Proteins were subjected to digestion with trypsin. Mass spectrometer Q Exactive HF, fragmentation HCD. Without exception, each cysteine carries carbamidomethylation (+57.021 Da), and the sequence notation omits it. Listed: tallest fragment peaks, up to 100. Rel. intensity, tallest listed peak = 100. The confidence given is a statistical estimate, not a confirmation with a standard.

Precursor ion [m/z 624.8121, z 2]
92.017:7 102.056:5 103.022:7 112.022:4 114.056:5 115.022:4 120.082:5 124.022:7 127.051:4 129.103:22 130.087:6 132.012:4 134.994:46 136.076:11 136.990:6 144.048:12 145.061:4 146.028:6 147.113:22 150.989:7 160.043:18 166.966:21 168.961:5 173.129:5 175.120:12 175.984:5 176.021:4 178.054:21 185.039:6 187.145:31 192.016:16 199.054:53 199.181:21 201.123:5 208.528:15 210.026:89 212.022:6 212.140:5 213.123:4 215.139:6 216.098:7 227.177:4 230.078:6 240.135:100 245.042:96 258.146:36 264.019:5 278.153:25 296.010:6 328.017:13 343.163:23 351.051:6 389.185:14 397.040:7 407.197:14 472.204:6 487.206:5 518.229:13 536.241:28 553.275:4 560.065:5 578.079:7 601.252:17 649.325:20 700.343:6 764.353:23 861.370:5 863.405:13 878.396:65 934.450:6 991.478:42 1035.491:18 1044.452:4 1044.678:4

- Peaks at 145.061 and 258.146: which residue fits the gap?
  The peaks are 113.085 apart, matching leucine or isoleucine (L/I) with residue mass 113.084.

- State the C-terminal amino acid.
  Lysine, i.e. K.

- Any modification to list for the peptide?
  No reportable modification.

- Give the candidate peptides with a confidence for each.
  GSLLNDIEEMK
Conf.: firm
Could also be: none

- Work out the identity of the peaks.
  102.056 E immonium | 127.051 b2-H2O | 129.103 y1-H2O | 130.087 y1-NH3 | 145.061 b2 | 147.113 y1 | 240.135 b3-H2O | 258.146 b3 | 278.153 y2 | 343.163 LND internal | 389.185 y3-H2O | 407.197 y3 | 472.204 NDIE internal | 487.206 DIEE internal | 518.229 y4-H2O | 536.241 y4 | 649.325 y5 | 764.353 y6 | 861.370 y7-NH3 | 878.396 y7 | 991.478 y8

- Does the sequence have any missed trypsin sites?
  Missed sites: 0.

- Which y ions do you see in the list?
  y1, y2, y3, y4, y5, y6, y7 and y8.

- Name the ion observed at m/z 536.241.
  You are looking at y4 at m/z 536.241, which corresponds to the last 4 residues (EEMK), charge 1+.